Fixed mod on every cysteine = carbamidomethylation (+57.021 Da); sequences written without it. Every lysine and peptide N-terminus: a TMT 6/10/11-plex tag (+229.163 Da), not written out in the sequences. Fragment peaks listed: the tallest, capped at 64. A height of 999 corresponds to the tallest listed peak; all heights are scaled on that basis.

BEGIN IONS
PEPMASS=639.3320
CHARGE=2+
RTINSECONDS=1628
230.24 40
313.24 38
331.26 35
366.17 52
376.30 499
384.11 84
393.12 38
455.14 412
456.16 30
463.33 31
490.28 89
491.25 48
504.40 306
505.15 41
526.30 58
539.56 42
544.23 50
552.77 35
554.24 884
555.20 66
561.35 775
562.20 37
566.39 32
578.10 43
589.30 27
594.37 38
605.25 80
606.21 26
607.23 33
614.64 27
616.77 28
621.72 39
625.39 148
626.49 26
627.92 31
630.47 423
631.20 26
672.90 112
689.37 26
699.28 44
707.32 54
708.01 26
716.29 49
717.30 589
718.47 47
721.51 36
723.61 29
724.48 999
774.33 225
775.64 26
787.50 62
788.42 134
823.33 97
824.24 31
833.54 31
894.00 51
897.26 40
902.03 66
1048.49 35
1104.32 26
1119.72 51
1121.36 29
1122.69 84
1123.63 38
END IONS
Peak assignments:
* 366.17 = b2-H2O
* 376.30 = y1
* 384.11 = b2
* 490.28 = y2
* 605.25 = y3
* 606.21 = y3 isotope
* 630.47 = precursor-H2O 2+
* 788.42 = b5
Top candidate: GPECDNK [0.75]; alternatively another sequence or form [0.25]
Precursor neutral mass: 1276.649 Da

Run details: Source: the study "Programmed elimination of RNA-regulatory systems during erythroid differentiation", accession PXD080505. Species in the dataset: Homo sapiens and Mus musculus. Sample conditions: material: sorted blood reticulocytes; method: TMT multiplexed, SPS-MS3 with FAIMS; fraction: BPRP fraction 05. The sample was digested using trypsin. Fragmentation type: CID. Fragments were measured at unit resolution, so match them within 0.5 m/z.